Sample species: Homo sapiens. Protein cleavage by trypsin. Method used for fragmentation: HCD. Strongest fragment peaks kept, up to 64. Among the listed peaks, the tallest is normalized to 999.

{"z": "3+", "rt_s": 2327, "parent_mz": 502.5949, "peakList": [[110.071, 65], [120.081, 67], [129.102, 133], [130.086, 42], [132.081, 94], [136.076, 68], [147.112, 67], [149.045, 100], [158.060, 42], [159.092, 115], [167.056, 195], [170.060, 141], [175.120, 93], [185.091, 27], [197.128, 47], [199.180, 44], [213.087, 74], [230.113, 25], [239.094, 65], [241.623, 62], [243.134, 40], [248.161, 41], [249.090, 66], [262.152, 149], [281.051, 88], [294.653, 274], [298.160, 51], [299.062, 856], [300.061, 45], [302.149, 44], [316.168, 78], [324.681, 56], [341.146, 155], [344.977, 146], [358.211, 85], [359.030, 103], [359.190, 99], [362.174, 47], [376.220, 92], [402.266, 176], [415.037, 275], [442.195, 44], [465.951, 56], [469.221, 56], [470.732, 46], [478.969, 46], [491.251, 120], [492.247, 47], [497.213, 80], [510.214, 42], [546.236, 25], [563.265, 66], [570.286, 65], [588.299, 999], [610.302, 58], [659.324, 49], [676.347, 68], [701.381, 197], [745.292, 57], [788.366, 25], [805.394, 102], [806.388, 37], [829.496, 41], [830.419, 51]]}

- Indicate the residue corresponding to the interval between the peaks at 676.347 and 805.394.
  Subtraction gives 129.047, which matches the residue mass of glutamate (E) (129.043).

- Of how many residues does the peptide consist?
  Residues: 12.

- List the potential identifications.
  WKTM(+15.99)LELPDQTK - 99%

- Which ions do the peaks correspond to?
  y1-H2O (129.102) | y1-NH3 (130.086) | y1 (147.112) | immonium W (159.092) | y2 (248.161) | y5 2+ (294.653) | b2-NH3 (298.160) | PDQ internal (341.146) | y3-H2O (358.211) | y3-NH3 (359.190) | TM(+15.99)L internal (362.174) | y3 (376.220) | PDQT internal (442.195) | y4 (491.251) | b4-NH3 (546.236) | b4 (563.265) | y5-H2O (570.286) | y5 (588.299) | b5-NH3 (659.324) | b5 (676.347) | y6 (701.381) | b6-NH3 (788.366) | b6 (805.394) | y7 (830.419)

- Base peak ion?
  The signal at m/z 588.299 corresponds to y5, namely the last 5 residues (PDQTK), charge 1+.

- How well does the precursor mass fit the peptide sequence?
  Calculation gives m/z 502.5938, hence an error of +2.2 ppm.

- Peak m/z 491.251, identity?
  The peak at m/z 491.251 belongs to y4, i.e. the last 4 residues (DQTK), charge 1+.

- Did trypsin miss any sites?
  Number missed: 1, directly after K2.